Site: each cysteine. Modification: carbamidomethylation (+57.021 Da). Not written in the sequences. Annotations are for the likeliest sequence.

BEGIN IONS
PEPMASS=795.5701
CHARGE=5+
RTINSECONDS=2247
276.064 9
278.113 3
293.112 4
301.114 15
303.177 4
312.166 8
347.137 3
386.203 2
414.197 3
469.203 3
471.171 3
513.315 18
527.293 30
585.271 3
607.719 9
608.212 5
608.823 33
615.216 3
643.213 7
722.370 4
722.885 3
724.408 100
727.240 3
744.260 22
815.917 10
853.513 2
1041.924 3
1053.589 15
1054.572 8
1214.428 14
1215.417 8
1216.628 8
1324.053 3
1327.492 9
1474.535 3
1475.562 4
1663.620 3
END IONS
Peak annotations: 276.06 b2, 278.11 internal-YGG, 293.11 internal-YE, 301.11 internal-GEN, 303.18 y2, 414.20 internal-GENL, 469.20 internal-TEHT, 471.17 internal-PEED, 513.32 y4, 527.29 y10++, 607.72 b10++, 608.82 y11++, 615.22 a5, 643.21 b5, 724.41 y6, 744.26 b6, 1041.92 b17++, 1053.59 y10, 1214.43 b10, 1216.63 y11, 1327.49 b11
Best hit: CDTEHTPEEDLFTSKYEYVGENLYGGSKPNPLQR
Estimated confidence: 0.90
Modifications: only the fixed ones; Chemical formula: C173H257N45O61S; Calculated monoisotopic mass: 3972.8112 Da; Matched intensity: 82%; Bonds covered: 11 of 33; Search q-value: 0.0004; Neutral mass: 3972.814 Da; Residues the ladder does not order: C1-D2, T3-H5, P7-D10, F12-E17, Y18-L23, G25-K28, P29-N30, P31-L32, Q33-R34

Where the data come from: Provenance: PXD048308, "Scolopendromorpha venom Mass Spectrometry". Conditions of this sample: organism: Hemiscolopendra marginata; material: whole venom; extract: tryptic digest with spiked E. coli protein standards. Cleavage enzyme: trypsin. Instrument used: Q Exactive HF.